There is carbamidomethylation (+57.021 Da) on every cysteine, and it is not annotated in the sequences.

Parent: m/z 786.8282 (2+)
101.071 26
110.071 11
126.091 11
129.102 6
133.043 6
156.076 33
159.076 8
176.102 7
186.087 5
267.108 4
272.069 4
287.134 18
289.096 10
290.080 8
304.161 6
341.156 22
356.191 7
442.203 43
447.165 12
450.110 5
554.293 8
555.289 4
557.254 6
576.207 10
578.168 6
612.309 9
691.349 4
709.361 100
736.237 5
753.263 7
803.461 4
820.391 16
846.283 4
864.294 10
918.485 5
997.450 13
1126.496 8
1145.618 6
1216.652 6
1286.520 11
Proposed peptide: TGQCECQPGITGQH (prob. 0.99)
Mods: only the fixed ones
Formula: C61H97N21O24S2
Monoisotopic mass: 1571.6457 Da
Error: -2.4 ppm
Intensity explained: 86%
Source protein: Laminin subunit gamma-1 (LAMC1, P11047)
Position in protein: 951-964
Species: Homo sapiens
Neutral mass: 1571.642 Da
Order not fixed by the main ion series: T1-G2, G12-Q13
Peak labels: immonium Q at 101.071 | immonium H at 110.071 | immonium C(cam) at 133.043 | y(1) at 156.076 | b(2) at 159.076 | int. GQ at 186.087 | y(2)-NH3 at 267.108 | int. CE-H2O at 272.069 | b(3) at 287.134 | int. QC at 289.096 | int. CE at 290.080 | y(3) at 341.156 | y(4) at 442.203 | b(4) at 447.165 | int. CEC at 450.110 | int. PGITGQ at 554.293 | y(5) at 555.289 | b(5) at 576.207 | int. QCEC at 578.168 | y(6) at 612.309 | y(7)-H2O at 691.349 | y(7) at 709.361 | b(6) at 736.237 | y(8)-NH3 at 820.391 | b(7)-H2O at 846.283 | b(7) at 864.294 | y(9) at 997.450 | y(10) at 1126.496 | y(11) at 1286.520

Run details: Organism: Homo sapiens. The sample: method: strong cation exchange fractionation; extract: strong cation exchange peptide fraction; fraction: SCX fraction 2. The data were collected using HCD fragmentation.